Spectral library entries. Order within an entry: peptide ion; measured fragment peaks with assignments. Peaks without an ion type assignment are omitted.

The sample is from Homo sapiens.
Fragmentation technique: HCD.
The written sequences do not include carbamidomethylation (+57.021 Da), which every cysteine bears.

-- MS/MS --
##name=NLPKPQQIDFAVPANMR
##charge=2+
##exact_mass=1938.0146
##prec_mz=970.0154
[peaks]
120.081 (0.09) immonium F
175.119 (0.17) y1
183.149 (0.03) internal LP-28
200.139 (0.17) a2
211.145 (0.03) internal LP
226.155 (1.00) internal PK
228.135 (0.06) b2
325.187 (0.09) b3
354.177 (0.11) internal PQQ
467.261 (0.06) internal PQQI
571.265 (0.06) y5-17
579.324 (0.03) internal PKPQQ
582.290 (0.05) internal PQQID
588.293 (0.59) y5
687.360 (0.10) y6
692.409 (0.05) internal PKPQQI
735.361 (0.04) y13-17(2+)
743.878 (0.27) y13(2+)
758.398 (0.11) y7
807.924 (0.06) y14(2+)
847.938 (0.03) y15-17(2+)
848.440 (0.04) y15-17(2+) iso1
856.452 (0.63) y15(2+)
905.467 (0.29) y8
912.996 (0.05) y16(2+)
961.504 (0.10) prec-17(2+)
1020.497 (0.20) y9
1133.579 (0.11) y10
1261.641 (0.12) y11
1351.736 (0.05) b12
1389.688 (0.03) y12
1486.749 (0.80) y13
1614.846 (0.05) y14
1711.902 (0.07) y15
Confidence: confident